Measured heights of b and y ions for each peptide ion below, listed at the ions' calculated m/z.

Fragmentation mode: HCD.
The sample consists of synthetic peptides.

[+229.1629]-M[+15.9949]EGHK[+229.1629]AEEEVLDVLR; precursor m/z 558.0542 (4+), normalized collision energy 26
175.119 8 = y1; 288.203 4 = y2; 308.195 9 = y5++; 350.668 9 = b4++; 353.200 15 = b5+++; 357.729 3 = y6++; 376.879 14 = b6+++; 377.206 8 = b1
387.271 22 = y3; 419.894 37 = b7+++; 462.908 33 = b8+++; 502.298 49 = y4; 505.922 100 = b9+++; 506.248 76 = b2; 538.945 76 = b10+++; 563.270 3 = b3
564.815 5 = b6++; 575.323 16 = y13+++; 576.639 13 = b11+++; 614.982 22 = b12+++; 629.337 8 = b7++; 693.858 7 = b8++; 714.451 23 = y6; 758.379 23 = b9++
765.440 11 = y11++; 807.914 21 = b10++; 843.493 10 = y7; 921.969 4 = b12++; 972.536 13 = y8; 1101.579 4 = y9; 1172.616 4 = y10

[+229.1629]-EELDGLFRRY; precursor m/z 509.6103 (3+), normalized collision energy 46
182.081 2 = y1; 338.182 12 = y2; 359.213 50 = b1; 406.232 33 = y6++; 488.255 100 = b2; 494.283 3 = y3; 520.288 2 = y8++; 584.809 1 = y9++
595.324 2 = b8++; 601.339 22 = b3; 641.352 1 = y4; 716.366 32 = b4; 773.388 17 = b5; 811.457 2 = y6; 886.472 2 = b6

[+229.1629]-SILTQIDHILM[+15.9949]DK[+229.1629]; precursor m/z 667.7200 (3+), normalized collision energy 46
317.202 49 = b1; 376.276 89 = y1; 430.286 88 = b2; 491.303 28 = y2; 543.370 100 = b3; 569.327 18 = b8++; 638.338 5 = y3; 644.418 60 = b4
751.422 6 = y4; 772.477 66 = b5; 864.506 2 = y5; 885.561 16 = b6; 1000.588 80 = b7; 1137.646 1 = b8

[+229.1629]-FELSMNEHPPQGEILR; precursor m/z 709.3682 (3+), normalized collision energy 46
175.119 75 = y1; 288.203 11 = y2; 377.239 38 = b1; 401.287 20 = y3; 406.735 7 = y7++; 455.261 5 = y8++; 506.281 100 = b2; 530.330 7 = y4
587.351 33 = y5; 619.365 51 = b3; 706.397 91 = b4; 715.410 33 = y6; 812.462 60 = y7; 837.438 24 = b5; 909.515 53 = y8; 951.481 35 = b6
1046.574 5 = y9; 1080.523 11 = b7

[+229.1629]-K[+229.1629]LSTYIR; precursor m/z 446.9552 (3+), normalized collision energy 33
175.119 55 = y1; 288.203 1 = y2; 294.218 15 = b1++; 350.760 9 = b2++; 394.276 11 = b3++; 444.800 61 = b4++; 451.266 4 = y3; 526.331 100 = b5++
552.314 5 = y4; 582.873 36 = b6++; 587.428 2 = b1; 639.346 10 = y5; 752.430 8 = y6

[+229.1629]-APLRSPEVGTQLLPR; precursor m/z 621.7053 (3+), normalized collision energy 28
301.207 50 = b1; 334.226 100 = b4++; 377.742 100 = b5++; 490.790 100 = b7++; 683.388 50 = b11++; 739.930 50 = b12++; 781.954 50 = y14++; 796.472 50 = b13++

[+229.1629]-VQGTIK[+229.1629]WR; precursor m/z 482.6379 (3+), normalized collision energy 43
175.119 100 = y1; 329.239 64 = b1; 359.732 4 = y3++; 361.198 21 = y2; 416.274 5 = y4++; 457.297 36 = b2; 466.798 4 = y5++; 495.308 12 = y6++
514.319 42 = b3; 543.358 52 = b6++; 559.338 40 = y7++; 615.366 54 = b4; 718.456 5 = y3; 728.450 19 = b5; 831.540 4 = y4; 932.588 4 = y5
989.609 13 = y6; 1117.668 14 = y7

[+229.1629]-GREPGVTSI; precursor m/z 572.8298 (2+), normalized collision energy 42
132.102 25 = y1; 219.134 52 = y2; 287.192 2 = b1; 320.182 6 = y3; 335.198 4 = b4++; 363.708 34 = b5++; 413.243 18 = b6++; 443.293 18 = b2
463.766 22 = b7++; 476.271 4 = y5; 507.283 20 = b8++; 572.335 14 = b3; 573.324 100 = y6; 726.410 17 = b5; 825.478 10 = b6; 858.468 2 = y8
926.526 4 = b7; 1013.558 2 = b8